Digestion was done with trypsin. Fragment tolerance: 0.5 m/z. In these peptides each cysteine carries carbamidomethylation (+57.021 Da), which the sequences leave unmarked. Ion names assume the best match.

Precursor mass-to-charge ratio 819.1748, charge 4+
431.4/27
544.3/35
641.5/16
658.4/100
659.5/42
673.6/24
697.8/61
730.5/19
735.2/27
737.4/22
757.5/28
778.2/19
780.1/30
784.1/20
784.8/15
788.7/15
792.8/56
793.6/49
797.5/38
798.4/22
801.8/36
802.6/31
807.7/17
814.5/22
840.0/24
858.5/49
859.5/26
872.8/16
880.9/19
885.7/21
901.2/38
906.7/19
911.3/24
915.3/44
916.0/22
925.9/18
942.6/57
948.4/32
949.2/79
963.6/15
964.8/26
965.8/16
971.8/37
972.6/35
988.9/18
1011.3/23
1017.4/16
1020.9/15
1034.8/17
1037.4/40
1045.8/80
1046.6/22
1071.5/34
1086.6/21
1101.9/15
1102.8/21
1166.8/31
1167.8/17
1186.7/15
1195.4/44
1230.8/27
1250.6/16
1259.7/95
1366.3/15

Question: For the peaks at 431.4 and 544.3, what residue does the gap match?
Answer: The gap is 112.9, which matches leucine or isoleucine (L/I), residue mass 113.1.

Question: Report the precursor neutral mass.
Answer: 3272.670 Da = 4 × (m/z − 1.00728).

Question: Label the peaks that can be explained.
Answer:
- 431.4: y3
- 544.3: y4
- 658.4: y5
- 757.5: y6
- 814.5: y7
- 942.6: y9
- 1071.5: y10
- 780.1: y14^2
- 901.2: y16^2
- 949.2: y25^3
- 673.6: b12^2
- 737.4: b13^2
- 801.8: b14^2
- 858.5: b15^2
- 915.3: b16^2
- 1045.8: b18^2
- 1166.8: b20^2
- 1195.4: b21^2
- 1230.8: b22^2
- 1086.6: y19-H2O^2
- 659.5: y5+i

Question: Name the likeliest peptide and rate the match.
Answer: ILDSNKNGEINFQELINFIEGAGVNLQQR, high, 99%

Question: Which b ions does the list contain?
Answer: b12, b13, b14, b15, b16, b18, b20, b21 and b22.

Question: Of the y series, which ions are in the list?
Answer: y3, y4, y5, y6, y7, y9, y10, y14, y16 and y25.

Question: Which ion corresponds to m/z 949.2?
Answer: It is y25^3 at m/z 949.2: the last 25 residues (NKNGEINFQELINFIEGAGVNLQQR), charge 3+.

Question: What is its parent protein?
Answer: EF-hand domain-containing protein (A0A8W8MDN1), residues 280 to 308.